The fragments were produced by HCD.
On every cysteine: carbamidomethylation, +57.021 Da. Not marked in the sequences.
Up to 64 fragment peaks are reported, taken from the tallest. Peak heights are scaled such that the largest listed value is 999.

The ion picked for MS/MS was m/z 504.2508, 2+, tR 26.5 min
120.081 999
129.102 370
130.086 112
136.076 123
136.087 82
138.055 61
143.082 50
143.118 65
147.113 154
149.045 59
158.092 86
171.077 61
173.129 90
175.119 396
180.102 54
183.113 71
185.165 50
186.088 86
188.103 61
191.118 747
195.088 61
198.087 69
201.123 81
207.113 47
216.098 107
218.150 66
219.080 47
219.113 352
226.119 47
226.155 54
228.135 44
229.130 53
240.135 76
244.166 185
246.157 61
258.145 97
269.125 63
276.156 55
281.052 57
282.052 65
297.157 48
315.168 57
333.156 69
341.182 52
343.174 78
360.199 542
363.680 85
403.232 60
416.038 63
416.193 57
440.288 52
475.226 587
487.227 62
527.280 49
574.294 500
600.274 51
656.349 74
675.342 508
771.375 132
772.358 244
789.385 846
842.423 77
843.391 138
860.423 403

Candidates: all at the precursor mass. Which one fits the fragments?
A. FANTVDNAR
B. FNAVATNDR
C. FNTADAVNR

A fits best. Matched b and y ions by option: 10 for A, 4 for B and 3 for C.

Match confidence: firm
Fragment matches: 175.119 -> y1+, 246.157 -> y2+, 360.199 -> y3+, 475.226 -> y4+, 574.294 -> y5+, 675.342 -> y6+, 789.385 -> y7+, 860.423 -> y8+, 219.113 -> b2+, 333.156 -> b3+, 158.092 -> y1-NH3+, 229.130 -> y2-NH3+, 343.174 -> y3-NH3+, 771.375 -> y7-H2O+, 772.358 -> y7-NH3+, 843.391 -> y8-NH3+, 416.193 -> b4-H2O+, 191.118 -> a2+, 173.129 -> int TV-CO, 183.113 -> int TV-H2O, 186.088 -> int AN, 188.103 -> int NT-CO, 198.087 -> int NT-H2O, 201.123 -> int TV, 216.098 -> int NT, 297.157 -> int NTV-H2O, 315.168 -> int NTV, 120.081 -> imm. F